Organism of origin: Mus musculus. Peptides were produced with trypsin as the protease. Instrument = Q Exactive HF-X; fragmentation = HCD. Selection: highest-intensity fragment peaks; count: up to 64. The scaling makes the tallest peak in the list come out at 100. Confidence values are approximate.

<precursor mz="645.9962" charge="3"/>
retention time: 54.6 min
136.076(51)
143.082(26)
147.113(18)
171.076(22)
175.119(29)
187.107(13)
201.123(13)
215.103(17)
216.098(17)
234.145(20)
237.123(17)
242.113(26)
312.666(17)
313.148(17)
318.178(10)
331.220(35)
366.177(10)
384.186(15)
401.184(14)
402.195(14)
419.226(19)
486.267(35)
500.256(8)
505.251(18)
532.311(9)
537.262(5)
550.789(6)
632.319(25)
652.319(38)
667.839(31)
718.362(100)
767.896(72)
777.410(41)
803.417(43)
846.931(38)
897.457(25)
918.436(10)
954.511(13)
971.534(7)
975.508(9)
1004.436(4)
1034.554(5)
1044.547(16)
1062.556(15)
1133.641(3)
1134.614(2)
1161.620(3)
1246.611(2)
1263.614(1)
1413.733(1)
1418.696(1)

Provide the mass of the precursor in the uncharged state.
Mass (neutral) 1934.967 Da, computed as (m/z − 1.00728) × 3.

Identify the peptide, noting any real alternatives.
AATSAVTAYEPLDSLDRR
Estimated confidence: 0.99

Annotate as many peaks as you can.
- 718.362: y12^2
- 767.896: y13^2
- 136.076: imm Y
- 803.417: y14^2
- 846.931: y15^2
- 331.220: y2
- 486.267: y8^2
- 667.839: y11^2
- 175.119: y1
- 143.082: b2
- 632.319: y10^2
- 897.457: y16^2
- 313.148: b4-18
- 384.186: b5-18
- 402.195: b5
- 201.123: int. VT
- 971.534: y8
- 550.789: y9^2
- 1246.611: y10-17
- 1418.696: y12-17

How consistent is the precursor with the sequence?
That is an error of -1.5 ppm, since the calculated m/z is 645.9972.

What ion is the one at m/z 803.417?
Ion y14^2 is the peak at m/z 803.417: the last 14 residues (AVTAYEPLDSLDRR), charge 2+.

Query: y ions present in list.
y1, y2, y8, y9, y10, y11, y12, y13, y14, y15 and y16.

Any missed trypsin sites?
Yes; the enzyme missed 1, after R17.